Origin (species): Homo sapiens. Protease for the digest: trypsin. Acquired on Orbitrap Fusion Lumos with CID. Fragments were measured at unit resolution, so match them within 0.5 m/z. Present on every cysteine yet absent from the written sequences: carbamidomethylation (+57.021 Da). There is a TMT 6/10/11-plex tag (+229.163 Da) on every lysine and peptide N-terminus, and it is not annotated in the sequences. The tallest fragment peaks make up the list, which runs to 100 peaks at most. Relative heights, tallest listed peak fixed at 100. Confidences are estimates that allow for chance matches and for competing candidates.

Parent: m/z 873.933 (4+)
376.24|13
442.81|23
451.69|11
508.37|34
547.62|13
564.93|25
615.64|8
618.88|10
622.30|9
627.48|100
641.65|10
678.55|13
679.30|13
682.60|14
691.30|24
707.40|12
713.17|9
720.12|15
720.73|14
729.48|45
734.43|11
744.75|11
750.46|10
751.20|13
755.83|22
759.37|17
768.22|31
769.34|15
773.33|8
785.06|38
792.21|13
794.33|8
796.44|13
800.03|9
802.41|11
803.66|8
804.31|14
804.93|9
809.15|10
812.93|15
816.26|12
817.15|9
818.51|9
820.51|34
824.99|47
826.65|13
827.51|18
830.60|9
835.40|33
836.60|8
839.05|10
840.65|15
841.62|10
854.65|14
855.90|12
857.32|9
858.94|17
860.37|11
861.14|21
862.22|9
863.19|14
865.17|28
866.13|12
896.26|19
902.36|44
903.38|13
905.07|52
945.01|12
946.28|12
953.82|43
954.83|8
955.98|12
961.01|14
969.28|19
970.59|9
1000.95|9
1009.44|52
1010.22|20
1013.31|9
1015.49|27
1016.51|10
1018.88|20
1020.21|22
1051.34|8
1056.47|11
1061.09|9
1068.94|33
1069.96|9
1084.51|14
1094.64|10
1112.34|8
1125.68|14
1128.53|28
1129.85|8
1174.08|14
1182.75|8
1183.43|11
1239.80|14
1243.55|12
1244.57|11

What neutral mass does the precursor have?
M = (m/z − 1.00728) × 4 = 3491.703 Da.

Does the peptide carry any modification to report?
Yes, specifically phosphorylation on S15.

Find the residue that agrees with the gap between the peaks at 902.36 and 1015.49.
A difference of 113.13 is observed; it matches leucine or isoleucine (L/I), residue mass 113.08.

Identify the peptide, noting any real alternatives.
SIGQSTVIIDLTEDS[Phospho]NEQPDSLVDHNK (prob. 85%); alternatively SIGQSTVIIDLTEDSNEQPDS[Phospho]LVDHNK (prob. 15%)
The site of the modification is ambiguous.

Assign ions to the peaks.
- 376.24: y1
- 508.37: b8(2+)
- 627.48: y3 or y9(2+)
- 729.48: b12(2+)
- 785.06: b13-H2O(2+)
- 896.26: y13(2+)
- 902.36: b7
- 903.38: b7 isotope
- 905.07: y14-H3PO4(2+)
- 953.82: y14(2+)
- 1015.49: b8
- 1016.51: b8 isotope
- 1056.47: b17(2+)
- 1068.94: y16(2+)
- 1125.68: y17(2+)
- 1128.53: b9
- 1182.75: y18(2+)
- 1239.80: y19(2+)
- 1243.55: b10
- 1244.57: b10 isotope

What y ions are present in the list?
y1, y13, y14, y16, y17, y18 and y19.

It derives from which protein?
Chromatin assembly factor 1 subunit A (CHAF1A, Q13111), residues 109 to 135.